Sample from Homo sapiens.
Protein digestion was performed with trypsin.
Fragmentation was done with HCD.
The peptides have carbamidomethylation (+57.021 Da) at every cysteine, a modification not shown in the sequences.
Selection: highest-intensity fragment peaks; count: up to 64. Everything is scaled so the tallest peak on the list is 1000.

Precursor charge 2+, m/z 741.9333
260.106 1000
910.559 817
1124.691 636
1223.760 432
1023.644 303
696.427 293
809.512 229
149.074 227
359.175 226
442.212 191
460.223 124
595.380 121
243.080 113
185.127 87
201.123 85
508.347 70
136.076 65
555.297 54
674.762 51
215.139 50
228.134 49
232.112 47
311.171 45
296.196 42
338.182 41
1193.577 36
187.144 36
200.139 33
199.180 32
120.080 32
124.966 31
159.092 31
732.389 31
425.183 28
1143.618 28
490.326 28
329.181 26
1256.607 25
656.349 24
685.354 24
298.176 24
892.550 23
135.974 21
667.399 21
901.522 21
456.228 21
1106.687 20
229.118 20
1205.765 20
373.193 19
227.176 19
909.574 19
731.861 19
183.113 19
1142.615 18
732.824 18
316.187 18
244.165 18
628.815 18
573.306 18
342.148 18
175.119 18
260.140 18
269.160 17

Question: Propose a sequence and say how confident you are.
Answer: MQVTITLTSPIIR[Label:13C(6)15N(4)]
Match confidence: 0.99

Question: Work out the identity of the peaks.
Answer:
185.127	y1
508.347	y4
595.380	y5
696.427	y6
809.512	y7
910.559	y8
1023.644	y9
1124.691	y10
1223.760	y11
260.106	b2
359.175	b3
460.223	b4
573.306	b5
892.550	y8-H2O
1106.687	y10-H2O
243.080	b2-NH3
342.148	b3-NH3
442.212	b4-H2O
555.297	b5-H2O
656.349	b6-H2O
232.112	a2
183.113	VT-H2O internal
187.144	TI-CO internal
199.180	II-CO internal
200.139	QV-CO internal
201.123	VT internal
215.139	TI internal
227.176	II internal
228.134	QV internal
298.176	SPI internal
311.171	QVT-H2O internal
316.187	TIT internal
329.181	QVT internal

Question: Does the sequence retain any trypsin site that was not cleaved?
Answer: No site was missed.

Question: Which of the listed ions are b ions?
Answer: b2, b3, b4 and b5.